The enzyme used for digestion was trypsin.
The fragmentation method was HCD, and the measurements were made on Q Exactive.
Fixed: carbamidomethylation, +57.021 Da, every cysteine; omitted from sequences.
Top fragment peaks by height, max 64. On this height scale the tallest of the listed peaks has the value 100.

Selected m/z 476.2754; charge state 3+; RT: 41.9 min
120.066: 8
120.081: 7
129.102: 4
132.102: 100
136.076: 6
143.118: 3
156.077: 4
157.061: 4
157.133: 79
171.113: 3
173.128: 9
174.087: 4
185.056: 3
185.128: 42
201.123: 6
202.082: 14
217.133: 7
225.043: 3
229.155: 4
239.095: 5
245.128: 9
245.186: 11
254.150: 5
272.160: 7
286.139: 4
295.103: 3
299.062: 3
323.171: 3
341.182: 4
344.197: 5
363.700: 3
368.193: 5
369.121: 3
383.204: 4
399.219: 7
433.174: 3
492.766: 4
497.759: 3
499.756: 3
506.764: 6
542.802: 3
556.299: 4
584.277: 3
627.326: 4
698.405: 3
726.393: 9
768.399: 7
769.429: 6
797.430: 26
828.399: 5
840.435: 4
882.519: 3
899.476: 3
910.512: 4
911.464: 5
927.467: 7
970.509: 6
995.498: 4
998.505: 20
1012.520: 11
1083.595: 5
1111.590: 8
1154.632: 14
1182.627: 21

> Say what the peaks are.
132.10 y1, 245.19 y2, 185.13 b2, 272.16 b3, 768.40 b7, 1012.52 b9, 506.76 b9^2, 1111.59 b10, 556.30 b10^2, 1182.63 b11, 254.15 b3-18, 368.19 b4-18, 995.50 b9-17, 497.76 b9-18^2, 157.13 a2, 1083.60 a10, 1154.63 a11, 143.12 int. VA-28, 171.11 int. VA, 173.13 int. LS-28, 174.09 int. SN-28, 201.12 int. LS, 202.08 int. SN, 217.13 int. PF-28, 245.13 int. PF, 344.20 int. PFV, 383.20 int. PER, 627.33 int. PERPF, 726.39 int. PERPFV, 120.08 immonium F

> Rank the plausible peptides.
ALSNPERPFVAIL
How sure: 99%

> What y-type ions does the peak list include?
y1 and y2.

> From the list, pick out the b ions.
b2, b3, b7, b9, b10 and b11.

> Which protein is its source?
Phosphoglycerate kinase (pgk, A3DBQ0, Acetivibrio thermocellus), residues 185 to 197.